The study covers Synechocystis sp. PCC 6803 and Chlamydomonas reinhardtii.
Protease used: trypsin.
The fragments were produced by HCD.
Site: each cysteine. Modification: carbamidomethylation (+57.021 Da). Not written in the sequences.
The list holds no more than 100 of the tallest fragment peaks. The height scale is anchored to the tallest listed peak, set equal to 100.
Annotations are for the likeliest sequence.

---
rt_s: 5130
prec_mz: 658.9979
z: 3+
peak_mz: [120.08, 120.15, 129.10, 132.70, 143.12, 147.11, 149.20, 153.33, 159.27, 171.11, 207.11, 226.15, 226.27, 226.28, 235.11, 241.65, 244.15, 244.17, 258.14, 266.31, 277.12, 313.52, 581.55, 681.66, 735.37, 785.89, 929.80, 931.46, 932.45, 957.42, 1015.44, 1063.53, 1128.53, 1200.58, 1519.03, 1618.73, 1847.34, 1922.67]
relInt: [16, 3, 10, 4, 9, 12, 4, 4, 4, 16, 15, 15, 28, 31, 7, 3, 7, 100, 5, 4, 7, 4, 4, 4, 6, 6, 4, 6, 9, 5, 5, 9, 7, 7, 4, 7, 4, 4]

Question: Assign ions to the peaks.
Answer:
  147.11 y1
  244.17 y2
  1063.53 y9
  1200.58 y10
  785.89 y13(2+)
  931.46 y16(2+)
  171.11 b2
  258.14 b3
  1128.53 b10
  129.10 y1-H2O
  226.15 y2-H2O
  143.12 a2
  207.11 int. SF-CO
  235.11 int. SF
  277.12 int. FE
  120.08 immonium F

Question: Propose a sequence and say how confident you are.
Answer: LGSFLEQHSELFEVDPK 0.99

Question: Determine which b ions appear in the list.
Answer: b2, b3 and b10.

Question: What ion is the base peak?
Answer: For m/z 244.17, the assignment is y2: the last 2 residues (PK), charge 1+.

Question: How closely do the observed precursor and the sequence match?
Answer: Using the theoretical m/z of 658.9984, one obtains an error of -0.8 ppm.